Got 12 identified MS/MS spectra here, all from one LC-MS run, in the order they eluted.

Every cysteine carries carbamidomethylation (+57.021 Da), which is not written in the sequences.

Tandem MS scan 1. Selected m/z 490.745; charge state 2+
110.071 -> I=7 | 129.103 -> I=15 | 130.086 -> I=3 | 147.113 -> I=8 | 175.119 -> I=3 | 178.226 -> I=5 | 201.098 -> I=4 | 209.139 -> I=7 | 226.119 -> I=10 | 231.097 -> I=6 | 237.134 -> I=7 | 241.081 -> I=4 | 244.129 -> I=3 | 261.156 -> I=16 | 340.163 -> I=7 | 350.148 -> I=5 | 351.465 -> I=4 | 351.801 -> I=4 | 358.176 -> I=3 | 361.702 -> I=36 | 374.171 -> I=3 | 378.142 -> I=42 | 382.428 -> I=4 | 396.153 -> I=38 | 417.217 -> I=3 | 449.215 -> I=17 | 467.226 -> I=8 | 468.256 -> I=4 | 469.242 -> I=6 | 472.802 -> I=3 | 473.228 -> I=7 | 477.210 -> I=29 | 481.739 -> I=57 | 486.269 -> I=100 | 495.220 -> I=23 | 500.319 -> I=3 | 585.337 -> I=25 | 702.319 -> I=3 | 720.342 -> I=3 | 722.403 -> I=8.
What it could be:
1) EEHVPQNK, 99%
Calculated mass: 979.4723 Da; Residues the ladder does not order: P5-Q6
Annotated peaks: immonium H = 110.071 | y1-H2O+ = 129.103 | y1-NH3+ = 130.086 | y1+ = 147.113 | int(HV-CO) = 209.139 | int(PQ) = 226.119 | a2+ = 231.097 | int(HV) = 237.134 | b2-H2O+ = 241.081 | y2-NH3+ = 244.129 | y2+ = 261.156 | int(PQN) = 340.163 | y6++ = 361.702 | b3-H2O+ = 378.142 | b3+ = 396.153 | y7-H2O++ = 417.217 | a4+ = 467.226 | y4-H2O+ = 468.256 | y4-NH3+ = 469.242 | b4-H2O+ = 477.210 | precursor-H2O++ = 481.739 | y4+ = 486.269 | b4+ = 495.220 | y5+ = 585.337 | b6-H2O+ = 702.319 | y6+ = 722.403

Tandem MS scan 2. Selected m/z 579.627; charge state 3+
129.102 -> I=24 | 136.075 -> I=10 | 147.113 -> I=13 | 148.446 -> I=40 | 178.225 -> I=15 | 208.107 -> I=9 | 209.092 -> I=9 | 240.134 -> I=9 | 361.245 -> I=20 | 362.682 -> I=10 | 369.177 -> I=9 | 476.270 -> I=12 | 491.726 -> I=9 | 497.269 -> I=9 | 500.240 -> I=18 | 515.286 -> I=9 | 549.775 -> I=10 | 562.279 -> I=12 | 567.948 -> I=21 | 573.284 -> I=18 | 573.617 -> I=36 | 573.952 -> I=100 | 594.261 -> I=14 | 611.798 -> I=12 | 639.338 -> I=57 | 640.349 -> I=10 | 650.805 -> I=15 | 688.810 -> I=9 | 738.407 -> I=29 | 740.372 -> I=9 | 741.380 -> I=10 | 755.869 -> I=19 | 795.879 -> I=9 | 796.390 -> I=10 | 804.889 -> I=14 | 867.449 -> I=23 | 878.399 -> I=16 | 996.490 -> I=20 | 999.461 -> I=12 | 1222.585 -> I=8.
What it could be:
1) KEKEPEEEVYDLTK, 99%
Calculated mass: 1735.8516 Da; Residues the ladder does not order: K3-E4, P5-E6, L12-T13
Annotated peaks: y1-H2O+ = 129.102 | immonium Y = 136.075 | y1+ = 147.113 | b2-H2O+ = 240.134 | y3+ = 361.245 | b6-NH3++ = 362.682 | y4+ = 476.270 | b8-NH3++ = 491.726 | b4-H2O+ = 497.269 | b8++ = 500.240 | b4+ = 515.286 | b9++ = 549.775 | precursor-H2O+++ = 573.617 | precursor-NH3+++ = 573.952 | y10++ = 611.798 | y5+ = 639.338 | b11++ = 688.810 | y6+ = 738.407 | y12++ = 740.372 | b6+ = 741.380 | b13++ = 795.879 | y13++ = 804.889 | y7+ = 867.449 | y8+ = 996.490 | b8+ = 999.461 | y10+ = 1222.585

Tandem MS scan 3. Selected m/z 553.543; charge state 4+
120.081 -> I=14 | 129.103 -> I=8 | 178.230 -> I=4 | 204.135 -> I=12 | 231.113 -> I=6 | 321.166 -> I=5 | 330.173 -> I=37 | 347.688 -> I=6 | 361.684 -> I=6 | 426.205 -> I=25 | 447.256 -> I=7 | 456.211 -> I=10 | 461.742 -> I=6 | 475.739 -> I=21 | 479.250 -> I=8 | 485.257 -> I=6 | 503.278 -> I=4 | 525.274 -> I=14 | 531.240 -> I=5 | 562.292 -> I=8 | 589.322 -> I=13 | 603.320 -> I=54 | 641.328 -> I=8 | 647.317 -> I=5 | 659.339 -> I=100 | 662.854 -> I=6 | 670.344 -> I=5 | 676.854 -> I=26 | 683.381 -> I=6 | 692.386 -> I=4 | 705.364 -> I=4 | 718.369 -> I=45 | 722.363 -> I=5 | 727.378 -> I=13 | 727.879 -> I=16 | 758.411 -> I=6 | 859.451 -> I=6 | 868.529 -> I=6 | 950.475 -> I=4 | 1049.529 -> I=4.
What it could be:
1) LREEGHEVVGVFTVPDKDGK, 99%
Calculated mass: 2210.1331 Da; Residues the ladder does not order: L1-H6, G10-V11, P15-D16, K17-D18, G19-K20
Annotated peaks: immonium F = 120.081 | y1-H2O+ = 129.103 | y2+ = 204.135 | y6-H2O++ = 321.166 | y6++ = 330.173 | b6++ = 361.684 | b7++ = 426.205 | y4+ = 447.256 | int(PDKD) = 456.211 | b8++ = 475.739 | b13+++ = 485.257 | b9++ = 525.274 | b11++ = 603.320 | y6-H2O+ = 641.328 | y6+ = 659.339 | b12++ = 676.854 | b13-H2O++ = 718.369 | b6+ = 722.363 | b13++ = 727.378 | b13++ isotope = 727.879 | y7+ = 758.411 | y8+ = 859.451 | b8+ = 950.475

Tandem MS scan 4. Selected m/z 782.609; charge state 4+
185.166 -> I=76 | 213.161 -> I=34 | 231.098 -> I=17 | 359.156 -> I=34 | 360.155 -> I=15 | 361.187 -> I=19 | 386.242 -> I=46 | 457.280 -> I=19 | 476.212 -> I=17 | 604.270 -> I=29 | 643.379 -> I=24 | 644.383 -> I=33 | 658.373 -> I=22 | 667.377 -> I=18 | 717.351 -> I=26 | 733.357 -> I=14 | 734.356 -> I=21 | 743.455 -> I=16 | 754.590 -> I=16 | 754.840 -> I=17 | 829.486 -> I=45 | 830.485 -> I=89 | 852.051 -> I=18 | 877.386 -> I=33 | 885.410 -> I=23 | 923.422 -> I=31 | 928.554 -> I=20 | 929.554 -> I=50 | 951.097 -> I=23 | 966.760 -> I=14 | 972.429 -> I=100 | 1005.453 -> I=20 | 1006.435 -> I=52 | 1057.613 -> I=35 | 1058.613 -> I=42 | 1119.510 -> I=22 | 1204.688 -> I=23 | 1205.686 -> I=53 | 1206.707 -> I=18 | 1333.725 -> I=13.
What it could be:
1) LVM[Oxidation]DVAHIHEECCKGNVLECLQDGER, 90%
Calculated mass: 3126.3991 Da; Residues the ladder does not order: D4-V5, A6-V17, G24-R26
Annotated peaks: a2+ = 185.166 | b2+ = 213.161 | y3+ = 361.187 | y4+ = 476.212 | y5+ = 604.270 | y6+ = 717.351 | y21+++ = 852.051 | y7+ = 877.386 | y23+++ = 923.422 | y24+++ = 972.429 | y25+++ = 1005.453 | y8+ = 1006.435 | y9+ = 1119.510
Probably co-isolated: TEQFQVSVSVAPAAK, 2+, precursor 781.42. Ions: b2+ = 231.098 | b3+ = 359.156 | y4+ = 386.242 | y5+ = 457.280 | y7+ = 643.379 | b6+ = 733.357 | y9+ = 829.486 | y10+ = 928.554

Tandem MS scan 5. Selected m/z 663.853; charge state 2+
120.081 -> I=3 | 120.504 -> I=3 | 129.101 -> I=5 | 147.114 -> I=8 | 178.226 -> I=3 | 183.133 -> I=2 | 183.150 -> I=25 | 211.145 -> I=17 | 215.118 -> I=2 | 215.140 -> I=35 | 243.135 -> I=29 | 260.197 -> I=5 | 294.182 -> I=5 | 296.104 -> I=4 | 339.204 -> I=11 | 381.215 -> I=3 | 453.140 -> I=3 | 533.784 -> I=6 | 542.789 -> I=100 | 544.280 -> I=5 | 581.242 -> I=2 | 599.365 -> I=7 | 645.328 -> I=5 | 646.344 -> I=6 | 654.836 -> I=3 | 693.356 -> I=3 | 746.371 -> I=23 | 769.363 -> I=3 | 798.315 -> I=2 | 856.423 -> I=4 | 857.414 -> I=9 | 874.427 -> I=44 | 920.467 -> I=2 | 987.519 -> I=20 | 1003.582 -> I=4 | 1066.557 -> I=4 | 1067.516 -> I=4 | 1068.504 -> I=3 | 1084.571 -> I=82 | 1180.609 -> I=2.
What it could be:
1) IEPLQTTYSFK, 99%
Calculated mass: 1325.6867 Da; Residues the ladder does not order: I1-E2
Annotated peaks: immonium F = 120.081 | y1-H2O+ = 129.101 | y1+ = 147.114 | int(PL-CO) = 183.150 | int(PL) = 211.145 | a2+ = 215.140 | b2+ = 243.135 | y2+ = 294.182 | int(PLQ) = 339.204 | y3+ = 381.215 | y9-H2O++ = 533.784 | y9++ = 542.789 | y4+ = 544.280 | y5+ = 645.328 | y6+ = 746.371 | y7-H2O+ = 856.423 | y7-NH3+ = 857.414 | y7+ = 874.427 | y8+ = 987.519 | y9-H2O+ = 1066.557 | y9+ = 1084.571

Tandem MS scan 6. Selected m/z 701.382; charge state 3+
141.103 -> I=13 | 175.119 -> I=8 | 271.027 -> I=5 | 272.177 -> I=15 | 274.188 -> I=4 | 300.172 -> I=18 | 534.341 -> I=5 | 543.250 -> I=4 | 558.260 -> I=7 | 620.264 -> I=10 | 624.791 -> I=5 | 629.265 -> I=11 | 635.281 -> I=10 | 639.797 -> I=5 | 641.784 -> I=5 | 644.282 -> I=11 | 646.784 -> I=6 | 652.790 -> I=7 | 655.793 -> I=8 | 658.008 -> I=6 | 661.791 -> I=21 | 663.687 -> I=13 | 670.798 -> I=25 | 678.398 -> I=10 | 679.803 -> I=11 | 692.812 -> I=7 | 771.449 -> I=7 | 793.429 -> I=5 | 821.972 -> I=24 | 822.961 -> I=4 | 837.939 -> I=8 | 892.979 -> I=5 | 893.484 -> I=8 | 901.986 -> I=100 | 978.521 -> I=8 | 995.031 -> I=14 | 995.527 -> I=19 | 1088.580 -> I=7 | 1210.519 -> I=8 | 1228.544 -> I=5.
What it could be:
1) LWCTSFRPELVRPALEK, 90%
Calculated mass: 2101.1143 Da; Residues the ladder does not order: S5-E16
Annotated peaks: a2+ = 272.177 | b2+ = 300.172 | y16+++ = 663.687 | y13++ = 771.449 | y14++ = 821.972 | y15-H2O++ = 892.979 | y15-NH3++ = 893.484 | y15++ = 901.986 | b16++ = 978.521 | y16++ = 995.031 | y16++ isotope = 995.527

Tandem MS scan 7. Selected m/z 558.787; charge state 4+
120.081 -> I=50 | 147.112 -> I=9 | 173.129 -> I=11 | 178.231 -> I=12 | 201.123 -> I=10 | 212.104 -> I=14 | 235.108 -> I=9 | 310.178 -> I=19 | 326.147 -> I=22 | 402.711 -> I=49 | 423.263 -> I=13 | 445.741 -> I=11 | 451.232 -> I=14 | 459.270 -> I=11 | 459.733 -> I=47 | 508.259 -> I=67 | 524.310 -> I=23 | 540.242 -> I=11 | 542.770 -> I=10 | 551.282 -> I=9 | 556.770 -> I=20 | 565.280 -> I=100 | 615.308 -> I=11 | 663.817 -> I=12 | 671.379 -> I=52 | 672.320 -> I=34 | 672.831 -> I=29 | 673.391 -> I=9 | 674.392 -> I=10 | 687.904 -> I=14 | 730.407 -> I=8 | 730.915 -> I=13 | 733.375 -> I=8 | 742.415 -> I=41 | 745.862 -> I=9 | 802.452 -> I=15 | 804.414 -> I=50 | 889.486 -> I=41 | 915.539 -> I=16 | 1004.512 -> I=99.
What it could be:
1) NPHRDLAPNNVDFAFTLYK, 99%
Calculated mass: 2231.1124 Da; Residues the ladder does not order: N1-P2, H3-L6, P8-N9
Annotated peaks: immonium F = 120.081 | y1+ = 147.112 | b2+ = 212.104 | y2+ = 310.178 | int(PNN) = 326.147 | b7++ = 402.711 | y3+ = 423.263 | b9++ = 508.259 | y4+ = 524.310 | int(PNNVD) = 540.242 | b10-NH3++ = 556.770 | b10++ = 565.280 | b12-NH3++ = 663.817 | y5+ = 671.379 | b6+ = 733.375 | y6+ = 742.415 | b13++ = 745.862 | b7+ = 804.414 | y7+ = 889.486 | y8+ = 1004.512

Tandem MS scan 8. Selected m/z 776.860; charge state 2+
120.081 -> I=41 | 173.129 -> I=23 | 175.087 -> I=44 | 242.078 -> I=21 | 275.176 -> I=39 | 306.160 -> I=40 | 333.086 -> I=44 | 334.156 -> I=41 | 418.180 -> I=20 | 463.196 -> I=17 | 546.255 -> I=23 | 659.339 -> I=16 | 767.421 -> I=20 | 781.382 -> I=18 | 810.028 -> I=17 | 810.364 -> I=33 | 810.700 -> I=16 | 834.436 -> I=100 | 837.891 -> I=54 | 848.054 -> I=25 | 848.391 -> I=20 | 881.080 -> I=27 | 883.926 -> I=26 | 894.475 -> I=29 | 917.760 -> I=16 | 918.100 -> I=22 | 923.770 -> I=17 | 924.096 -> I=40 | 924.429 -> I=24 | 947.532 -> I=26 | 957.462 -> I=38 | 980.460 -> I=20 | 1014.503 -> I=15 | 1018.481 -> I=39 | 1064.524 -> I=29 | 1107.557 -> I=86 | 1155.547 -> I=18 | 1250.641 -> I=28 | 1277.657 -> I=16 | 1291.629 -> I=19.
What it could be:
1) DCGICLPENFSIK, 90%
Calculated mass: 1551.7062 Da; Residues the ladder does not order: D1-C2, C5-L6, P7-K13
Annotated peaks: immonium F = 120.081 | b3+ = 333.086 | y7+ = 834.436 | y9+ = 1107.557 | y11+ = 1277.657

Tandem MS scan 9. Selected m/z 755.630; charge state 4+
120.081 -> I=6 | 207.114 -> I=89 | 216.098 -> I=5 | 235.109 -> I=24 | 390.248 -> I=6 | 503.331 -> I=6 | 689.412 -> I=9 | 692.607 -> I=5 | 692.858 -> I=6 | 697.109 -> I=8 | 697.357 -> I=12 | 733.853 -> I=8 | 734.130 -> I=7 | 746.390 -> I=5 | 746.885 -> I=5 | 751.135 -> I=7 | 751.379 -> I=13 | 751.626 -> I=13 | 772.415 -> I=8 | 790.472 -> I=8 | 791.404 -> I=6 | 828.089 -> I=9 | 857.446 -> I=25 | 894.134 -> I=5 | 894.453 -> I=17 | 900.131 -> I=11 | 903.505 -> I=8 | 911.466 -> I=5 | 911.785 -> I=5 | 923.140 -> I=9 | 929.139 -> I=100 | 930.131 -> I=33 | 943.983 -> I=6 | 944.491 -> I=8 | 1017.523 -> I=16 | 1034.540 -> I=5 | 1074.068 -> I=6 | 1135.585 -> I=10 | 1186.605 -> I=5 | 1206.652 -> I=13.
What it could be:
1) SFSQAQSHIFVEDSHITDSLTWLSRK, 99%
Calculated mass: 3018.4835 Da; Residues the ladder does not order: S1-F2, A5-H8, E12-D13, S14-I16, T17-T21, S24-K26
Annotated peaks: immonium F = 120.081 | a2+ = 207.114 | int(SQ) = 216.098 | b2+ = 235.109 | y3+ = 390.248 | y4+ = 503.331 | y5+ = 689.412 | y24++++ = 697.109 | y24++++ isotope = 697.357 | precursor-H2O++++ = 751.135 | precursor-NH3++++ = 751.379 | precursor-NH3++++ isotope = 751.626 | y13++ = 772.415 | y22+++ = 857.446 | y15++ = 894.453 | y23+++ = 900.131 | y24+++ = 929.139 | y16++ = 943.983 | y16++ isotope = 944.491 | y17++ = 1017.523 | y18++ = 1074.068 | y10+ = 1206.652

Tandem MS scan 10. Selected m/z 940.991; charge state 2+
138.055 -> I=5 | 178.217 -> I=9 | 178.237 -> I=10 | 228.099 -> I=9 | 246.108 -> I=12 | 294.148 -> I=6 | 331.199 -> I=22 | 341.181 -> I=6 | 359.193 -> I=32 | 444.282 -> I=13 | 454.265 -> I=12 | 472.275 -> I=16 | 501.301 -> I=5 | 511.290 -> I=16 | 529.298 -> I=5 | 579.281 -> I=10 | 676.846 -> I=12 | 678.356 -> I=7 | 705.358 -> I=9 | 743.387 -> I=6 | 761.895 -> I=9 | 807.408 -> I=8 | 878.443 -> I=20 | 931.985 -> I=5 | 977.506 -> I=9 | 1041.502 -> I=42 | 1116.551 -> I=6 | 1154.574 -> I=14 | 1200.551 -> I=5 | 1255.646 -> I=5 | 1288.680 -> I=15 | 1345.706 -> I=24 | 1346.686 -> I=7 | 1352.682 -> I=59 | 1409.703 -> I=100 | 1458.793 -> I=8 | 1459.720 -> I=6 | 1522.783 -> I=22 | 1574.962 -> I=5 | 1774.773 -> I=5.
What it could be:
1) TSGLLGPTLYAEVGDIM[Oxidation]K, 99%
Calculated mass: 1879.9601 Da; Residues the ladder does not order: T1-G3, G14-I16, M17-K18
Annotated peaks: b3-H2O+ = 228.099 | b3+ = 246.108 | y2+ = 294.148 | a4+ = 331.199 | b4-H2O+ = 341.181 | b4+ = 359.193 | a5+ = 444.282 | b5-H2O+ = 454.265 | b5+ = 472.275 | a6+ = 501.301 | b6-H2O+ = 511.290 | b6+ = 529.298 | y5+ = 579.281 | y12++ = 676.846 | y6+ = 678.356 | y13++ = 705.358 | y14++ = 761.895 | y7+ = 807.408 | y8+ = 878.443 | precursor-H2O++ = 931.985 | y9+ = 1041.502 | y10+ = 1154.574 | y11+ = 1255.646 | y12-CH4SO+ = 1288.680 | y13-CH4SO+ = 1345.706 | y12+ = 1352.682 | y13+ = 1409.703 | y14-CH4SO+ = 1458.793 | y14+ = 1522.783

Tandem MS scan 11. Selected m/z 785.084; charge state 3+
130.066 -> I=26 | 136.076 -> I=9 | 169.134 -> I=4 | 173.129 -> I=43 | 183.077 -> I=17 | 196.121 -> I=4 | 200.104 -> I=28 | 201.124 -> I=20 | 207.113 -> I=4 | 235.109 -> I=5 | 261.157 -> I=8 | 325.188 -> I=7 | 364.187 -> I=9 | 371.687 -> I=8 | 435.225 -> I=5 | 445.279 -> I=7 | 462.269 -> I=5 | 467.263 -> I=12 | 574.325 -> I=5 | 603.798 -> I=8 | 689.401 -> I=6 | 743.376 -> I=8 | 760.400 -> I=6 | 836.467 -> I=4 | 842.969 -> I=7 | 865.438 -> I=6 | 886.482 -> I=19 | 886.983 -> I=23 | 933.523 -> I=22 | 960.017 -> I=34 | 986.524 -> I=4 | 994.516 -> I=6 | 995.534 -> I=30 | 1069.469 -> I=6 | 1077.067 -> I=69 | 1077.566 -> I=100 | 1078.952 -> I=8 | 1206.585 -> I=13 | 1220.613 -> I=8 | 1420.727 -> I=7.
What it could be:
1) TVYAFSARPLAGGEPFNLSSLR, 90%
Calculated mass: 2352.2226 Da; Residues the ladder does not order: T1-V2, A7-E14, N17-L18, S19-R22
Annotated peaks: immonium Y = 136.076 | a2+ = 173.129 | b2+ = 201.124 | int(YA-CO) = 207.113 | int(YA) = 235.109 | b3+ = 364.187 | b4+ = 435.225 | y4+ = 462.269 | y8++ = 467.263 | y6+ = 689.401 | y7+ = 836.467 | y16++ = 842.969 | y17++ = 886.482 | y17++ isotope = 886.983 | y8+ = 933.523 | y18++ = 960.017 | y19-H2O++ = 986.524 | y19++ = 995.534 | y20++ = 1077.067 | y20++ isotope = 1077.566 | b14+ = 1420.727

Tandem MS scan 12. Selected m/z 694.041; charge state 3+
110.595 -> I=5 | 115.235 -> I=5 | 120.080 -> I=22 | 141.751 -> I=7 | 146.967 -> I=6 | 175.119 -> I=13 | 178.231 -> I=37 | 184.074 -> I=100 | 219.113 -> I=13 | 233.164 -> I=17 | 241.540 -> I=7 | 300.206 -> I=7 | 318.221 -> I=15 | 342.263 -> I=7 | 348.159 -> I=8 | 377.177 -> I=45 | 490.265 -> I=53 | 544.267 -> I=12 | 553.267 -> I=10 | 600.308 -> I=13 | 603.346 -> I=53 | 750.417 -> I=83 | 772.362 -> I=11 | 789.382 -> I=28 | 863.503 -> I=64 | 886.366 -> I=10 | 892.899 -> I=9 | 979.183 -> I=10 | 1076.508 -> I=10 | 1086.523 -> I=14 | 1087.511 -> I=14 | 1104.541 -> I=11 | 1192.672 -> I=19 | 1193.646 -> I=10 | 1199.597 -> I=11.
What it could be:
1) FAEVENVVDTILFLLSDR, 99%
Calculated mass: 2079.0888 Da; Residues the ladder does not order: F1-A2, V4-V7, D9-T10, S16-D17
Annotated peaks: immonium F = 120.080 | y1+ = 175.119 | b2+ = 219.113 | b3+ = 348.159 | y3+ = 377.177 | y4+ = 490.265 | y5+ = 603.346 | y6+ = 750.417 | b7-NH3+ = 772.362 | b7+ = 789.382 | y7+ = 863.503 | b10-H2O+ = 1086.523 | b10-NH3+ = 1087.511 | b10+ = 1104.541 | y10+ = 1192.672 | b11-H2O+ = 1199.597

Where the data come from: Proteins were cut into peptides with trypsin. Instrument: Orbitrap Fusion Lumos (fragmentation by HCD).